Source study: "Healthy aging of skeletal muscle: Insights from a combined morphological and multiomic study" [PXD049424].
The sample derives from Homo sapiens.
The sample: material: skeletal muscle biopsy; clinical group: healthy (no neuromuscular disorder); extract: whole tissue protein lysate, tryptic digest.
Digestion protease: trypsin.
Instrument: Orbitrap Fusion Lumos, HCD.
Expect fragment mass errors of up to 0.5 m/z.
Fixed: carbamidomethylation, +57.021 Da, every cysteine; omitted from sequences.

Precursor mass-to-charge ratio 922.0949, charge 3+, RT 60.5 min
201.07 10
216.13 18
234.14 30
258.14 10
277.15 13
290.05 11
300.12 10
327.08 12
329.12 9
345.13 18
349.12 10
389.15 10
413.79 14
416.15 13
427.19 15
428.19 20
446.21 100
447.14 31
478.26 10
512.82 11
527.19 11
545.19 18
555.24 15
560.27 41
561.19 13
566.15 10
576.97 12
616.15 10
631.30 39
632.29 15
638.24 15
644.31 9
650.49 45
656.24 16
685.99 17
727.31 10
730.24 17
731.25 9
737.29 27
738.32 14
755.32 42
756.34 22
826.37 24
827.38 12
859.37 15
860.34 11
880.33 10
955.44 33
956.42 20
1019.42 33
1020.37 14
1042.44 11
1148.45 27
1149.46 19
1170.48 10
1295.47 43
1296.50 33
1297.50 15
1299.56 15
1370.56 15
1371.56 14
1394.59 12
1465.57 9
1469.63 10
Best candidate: PLTDQTVAESQEAVFECEVANPDSK
Reliability: very high, 99%
PTMs: only the fixed ones
Monoisotopic mass: 2763.2545 Da
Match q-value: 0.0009
Source protein: Titin (TTN, Q8WZ42)
Measured neutral mass: 2763.263 Da
Order taken from the database: P1-D4, S24-K25
Explained peaks: y(2)-H2O at 216.13 | y(2) at 234.14 | y(3) at 349.12 | b(4) at 427.19 | y(4)-H2O at 428.19 | y(4) at 446.21 | y(4) isotope at 447.14 | b(5) at 555.24 | y(5) at 560.27 | y(5) isotope at 561.19 | y(6) at 631.30 | y(6) isotope at 632.29 | b(6)-H2O at 638.24 | b(12)++ at 650.49 | b(6) at 656.24 | b(13)++ at 685.99 | y(7) at 730.24 | y(7) isotope at 731.25 | b(7)-H2O at 737.29 | b(7) at 755.32 | b(7) isotope at 756.34 | b(8) at 826.37 | b(8) isotope at 827.38 | y(8) at 859.37 | y(8) isotope at 860.34 | b(9) at 955.44 | b(9) isotope at 956.42 | y(9) at 1019.42 | y(9) isotope at 1020.37 | b(10) at 1042.44 | y(10) at 1148.45 | y(10) isotope at 1149.46 | b(11) at 1170.48 | y(11) at 1295.47 | y(11) isotope at 1296.50 | b(12) at 1299.56 | b(13) at 1370.56 | b(13) isotope at 1371.56 | y(12) at 1394.59 | y(13) at 1465.57 | b(14) at 1469.63